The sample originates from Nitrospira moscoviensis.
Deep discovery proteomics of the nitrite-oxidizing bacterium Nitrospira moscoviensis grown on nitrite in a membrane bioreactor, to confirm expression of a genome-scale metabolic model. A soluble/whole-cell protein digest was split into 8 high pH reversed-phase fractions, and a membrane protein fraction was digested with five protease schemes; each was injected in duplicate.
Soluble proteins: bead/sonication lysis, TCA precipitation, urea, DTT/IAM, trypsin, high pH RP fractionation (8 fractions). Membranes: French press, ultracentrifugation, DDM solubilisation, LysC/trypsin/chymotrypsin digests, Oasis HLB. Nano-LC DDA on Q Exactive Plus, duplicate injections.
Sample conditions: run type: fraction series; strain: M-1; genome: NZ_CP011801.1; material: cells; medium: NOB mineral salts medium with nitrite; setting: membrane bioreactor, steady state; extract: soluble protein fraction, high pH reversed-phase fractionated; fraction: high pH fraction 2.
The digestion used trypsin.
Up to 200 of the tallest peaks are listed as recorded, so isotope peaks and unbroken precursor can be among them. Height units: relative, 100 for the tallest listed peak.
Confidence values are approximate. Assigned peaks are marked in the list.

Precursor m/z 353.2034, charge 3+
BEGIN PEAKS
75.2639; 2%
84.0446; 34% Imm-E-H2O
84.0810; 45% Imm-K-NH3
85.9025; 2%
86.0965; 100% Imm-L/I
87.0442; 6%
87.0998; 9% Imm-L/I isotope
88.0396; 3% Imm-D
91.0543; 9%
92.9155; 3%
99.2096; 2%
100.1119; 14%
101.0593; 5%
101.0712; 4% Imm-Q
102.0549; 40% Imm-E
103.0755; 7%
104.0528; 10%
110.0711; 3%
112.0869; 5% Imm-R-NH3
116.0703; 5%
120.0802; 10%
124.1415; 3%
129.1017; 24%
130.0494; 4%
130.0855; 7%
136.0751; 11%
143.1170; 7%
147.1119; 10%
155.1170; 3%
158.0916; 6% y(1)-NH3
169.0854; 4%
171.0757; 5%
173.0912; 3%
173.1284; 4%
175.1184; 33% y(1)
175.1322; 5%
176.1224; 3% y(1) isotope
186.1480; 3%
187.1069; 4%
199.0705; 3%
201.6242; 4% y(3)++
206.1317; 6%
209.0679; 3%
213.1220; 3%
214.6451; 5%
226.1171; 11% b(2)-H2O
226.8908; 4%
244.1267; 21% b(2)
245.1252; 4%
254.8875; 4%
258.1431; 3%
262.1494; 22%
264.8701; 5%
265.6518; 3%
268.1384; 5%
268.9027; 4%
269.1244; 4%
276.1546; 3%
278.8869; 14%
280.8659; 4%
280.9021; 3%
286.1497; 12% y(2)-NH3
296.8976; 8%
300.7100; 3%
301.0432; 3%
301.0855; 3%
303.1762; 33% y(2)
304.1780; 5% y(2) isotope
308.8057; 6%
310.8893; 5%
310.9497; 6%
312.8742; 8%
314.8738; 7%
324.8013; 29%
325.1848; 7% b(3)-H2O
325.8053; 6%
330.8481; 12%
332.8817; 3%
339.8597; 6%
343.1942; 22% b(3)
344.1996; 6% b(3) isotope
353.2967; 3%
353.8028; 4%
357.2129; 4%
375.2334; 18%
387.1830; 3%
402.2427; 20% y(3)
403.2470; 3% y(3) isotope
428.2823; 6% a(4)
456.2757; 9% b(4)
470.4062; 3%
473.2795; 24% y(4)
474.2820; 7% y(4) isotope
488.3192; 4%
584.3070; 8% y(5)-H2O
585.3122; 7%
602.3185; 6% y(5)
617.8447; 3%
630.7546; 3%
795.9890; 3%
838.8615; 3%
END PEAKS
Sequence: KDVIEAVQR
Match probability: 0.99
Next best: n/a
PTMs: none
Molecular formula: C45H80N14O15
Calculated monoisotopic mass: 1056.5928 Da
Error: -4.1 ppm
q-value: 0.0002
Protein: Putative Tol-Pal system protein YbgF (Modular protein) (NITMOv2_3694, A0A0K2GGL8)
Residues the ladder does not order: K1-D2